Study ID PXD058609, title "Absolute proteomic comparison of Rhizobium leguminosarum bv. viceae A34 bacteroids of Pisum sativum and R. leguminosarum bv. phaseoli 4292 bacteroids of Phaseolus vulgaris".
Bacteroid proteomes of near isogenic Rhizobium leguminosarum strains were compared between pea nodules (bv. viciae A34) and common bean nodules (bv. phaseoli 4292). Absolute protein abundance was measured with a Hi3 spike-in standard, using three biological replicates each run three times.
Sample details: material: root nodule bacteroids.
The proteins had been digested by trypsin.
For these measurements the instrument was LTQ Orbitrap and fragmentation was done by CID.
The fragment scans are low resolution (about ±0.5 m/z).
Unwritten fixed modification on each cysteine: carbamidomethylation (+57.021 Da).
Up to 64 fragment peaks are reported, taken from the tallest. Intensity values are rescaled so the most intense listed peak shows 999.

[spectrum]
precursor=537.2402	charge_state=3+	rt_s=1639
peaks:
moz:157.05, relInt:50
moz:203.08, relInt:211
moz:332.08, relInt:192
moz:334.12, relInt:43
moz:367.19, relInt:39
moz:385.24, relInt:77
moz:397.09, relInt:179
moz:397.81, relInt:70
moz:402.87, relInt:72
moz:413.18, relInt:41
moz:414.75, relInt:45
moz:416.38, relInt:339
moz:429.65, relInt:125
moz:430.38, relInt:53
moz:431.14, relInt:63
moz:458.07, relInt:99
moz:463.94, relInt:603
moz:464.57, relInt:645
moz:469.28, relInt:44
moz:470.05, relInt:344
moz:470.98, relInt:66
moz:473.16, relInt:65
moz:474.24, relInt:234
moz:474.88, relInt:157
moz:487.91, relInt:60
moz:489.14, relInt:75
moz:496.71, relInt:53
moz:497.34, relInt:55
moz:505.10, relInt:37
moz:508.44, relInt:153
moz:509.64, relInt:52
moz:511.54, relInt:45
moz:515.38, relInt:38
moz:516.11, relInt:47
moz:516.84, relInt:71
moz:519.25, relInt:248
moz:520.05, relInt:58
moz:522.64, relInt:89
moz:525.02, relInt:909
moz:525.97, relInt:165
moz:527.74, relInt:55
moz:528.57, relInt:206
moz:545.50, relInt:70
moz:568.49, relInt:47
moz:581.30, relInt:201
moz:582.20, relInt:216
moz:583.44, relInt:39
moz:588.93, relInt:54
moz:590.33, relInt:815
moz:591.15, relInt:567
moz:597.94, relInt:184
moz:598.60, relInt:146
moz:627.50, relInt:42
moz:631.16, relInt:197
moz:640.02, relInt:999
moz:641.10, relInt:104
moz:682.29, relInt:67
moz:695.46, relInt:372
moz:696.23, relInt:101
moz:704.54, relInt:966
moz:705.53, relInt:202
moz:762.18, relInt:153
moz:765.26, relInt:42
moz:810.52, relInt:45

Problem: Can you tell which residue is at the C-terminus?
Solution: Arginine, written R.

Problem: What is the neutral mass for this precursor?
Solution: The expression (m/z − 1.00728) × 3 evaluates to 1608.699 Da.

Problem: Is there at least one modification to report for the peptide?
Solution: The answer is no.

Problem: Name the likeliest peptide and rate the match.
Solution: {"SDEVMTHQHESGPR": 0.99}

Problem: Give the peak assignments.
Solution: 640.02 = y11++, 704.54 = y12++, 525.02 = y9++, 590.33 = y10++, 464.57 = b8++, 470.05 = y12+++, 416.38 = y4, 474.24 = y8++, 203.08 = b2, 581.30 = y10-H2O++, 332.08 = b3, 597.94 = b10++, 508.44 = y13+++, 762.18 = y13++, 682.29 = y6, 431.14 = b4, 810.52 = y7, 413.18 = b4-H2O

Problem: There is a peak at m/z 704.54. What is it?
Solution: The peak at m/z 704.54 is y12++: the last 12 residues (EVMTHQHESGPR), charge 2+.

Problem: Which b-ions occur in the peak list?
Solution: b2, b3, b4, b8 and b10.

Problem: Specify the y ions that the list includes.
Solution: y4, y6, y7, y8, y9, y10, y11, y12 and y13.